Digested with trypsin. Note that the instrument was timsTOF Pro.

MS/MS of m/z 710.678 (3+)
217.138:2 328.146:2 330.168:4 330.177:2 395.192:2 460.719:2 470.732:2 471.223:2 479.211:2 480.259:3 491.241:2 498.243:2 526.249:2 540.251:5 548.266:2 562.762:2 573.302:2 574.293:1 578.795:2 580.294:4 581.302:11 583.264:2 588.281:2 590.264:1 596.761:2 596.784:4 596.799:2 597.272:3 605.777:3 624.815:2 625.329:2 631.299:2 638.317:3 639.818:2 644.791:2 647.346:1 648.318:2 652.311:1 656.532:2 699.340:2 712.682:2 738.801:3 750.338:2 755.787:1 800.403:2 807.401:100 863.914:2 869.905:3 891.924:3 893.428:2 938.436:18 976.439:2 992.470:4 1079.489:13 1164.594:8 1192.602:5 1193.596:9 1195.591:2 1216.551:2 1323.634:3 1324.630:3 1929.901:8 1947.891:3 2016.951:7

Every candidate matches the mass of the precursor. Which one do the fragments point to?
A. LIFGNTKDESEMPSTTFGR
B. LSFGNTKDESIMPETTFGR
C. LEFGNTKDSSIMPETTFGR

(B)
b and y ions matched: 3 for A, 13 for B and 11 for C.

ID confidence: 99%
Peak annotations:
| m/z | ion |
|---|---|
| 480.26 | y4 |
| 581.30 | y5 |
| 807.40 | y7 |
| 938.44 | y8 |
| 891.92 | y16 2+ |
| 1929.90 | y17 |
| 2016.95 | y18 |
| 992.47 | b9 |
| 1079.49 | b10 |
| 540.25 | b10 2+ |
| 1192.60 | b11 |
| 596.80 | b11 2+ |
| 1323.63 | b12 |
| 395.19 | y7-H2O 2+ |
| 460.72 | y8-H2O 2+ |
| 330.18 | b3-H2O |
| 588.28 | b11-NH3 2+ |
| 1164.59 | a11 |
| 330.17 | internal ESI |
| 479.21 | internal ETTF |
| 1324.63 | b12 iso1 |